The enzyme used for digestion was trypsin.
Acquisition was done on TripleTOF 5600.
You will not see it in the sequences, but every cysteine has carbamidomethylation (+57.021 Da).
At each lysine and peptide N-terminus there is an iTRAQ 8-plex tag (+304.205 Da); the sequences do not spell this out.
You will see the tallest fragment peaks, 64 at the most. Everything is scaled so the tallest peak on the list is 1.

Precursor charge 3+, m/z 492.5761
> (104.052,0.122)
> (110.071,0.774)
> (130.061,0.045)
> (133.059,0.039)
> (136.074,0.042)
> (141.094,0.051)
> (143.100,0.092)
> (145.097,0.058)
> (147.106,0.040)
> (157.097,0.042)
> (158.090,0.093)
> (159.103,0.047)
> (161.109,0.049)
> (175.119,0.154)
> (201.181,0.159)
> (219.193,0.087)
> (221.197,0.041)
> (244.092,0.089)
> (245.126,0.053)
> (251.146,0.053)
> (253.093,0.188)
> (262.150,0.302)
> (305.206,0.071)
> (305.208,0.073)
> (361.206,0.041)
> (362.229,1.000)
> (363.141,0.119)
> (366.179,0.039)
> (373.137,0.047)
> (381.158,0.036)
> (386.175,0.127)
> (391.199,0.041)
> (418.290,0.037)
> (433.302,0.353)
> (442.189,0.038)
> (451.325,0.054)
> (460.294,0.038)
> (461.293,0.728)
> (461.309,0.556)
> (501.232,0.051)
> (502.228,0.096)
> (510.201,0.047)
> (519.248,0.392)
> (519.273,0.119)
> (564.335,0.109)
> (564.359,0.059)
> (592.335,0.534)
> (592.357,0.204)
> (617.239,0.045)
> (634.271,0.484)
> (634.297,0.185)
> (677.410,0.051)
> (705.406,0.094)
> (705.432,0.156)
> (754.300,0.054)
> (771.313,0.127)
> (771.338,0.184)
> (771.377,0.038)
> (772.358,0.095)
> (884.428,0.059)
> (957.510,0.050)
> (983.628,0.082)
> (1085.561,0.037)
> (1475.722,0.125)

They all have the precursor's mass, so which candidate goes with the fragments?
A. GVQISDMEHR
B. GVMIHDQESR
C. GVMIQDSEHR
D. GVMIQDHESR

GVMIHDQESR, listed as B. Matched ions (b and y): 3 for A, 14 for B, 8 for C and 11 for D.

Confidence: 99%
Peak identities: Imm-M (104.05), Imm-H (110.07), y1-NH3 (158.09), y1 (175.12), int DQ (244.09), y2-NH3 (245.13), int HD (253.09), y2 (262.15), b1 (362.23), int IHD (366.18), int DQE (373.14), y6(2+) (386.18), y3 (391.20), a2 (433.30), b2 (461.31), y4-H2O (501.23), y4-NH3 (502.23), y4 (519.25), a3 (564.36), b3 (592.34), y5 (634.27), b4 (705.43), y6-NH3 (754.30), y6 (771.34), y7 (884.43), b6 (957.51), b7 (1085.56)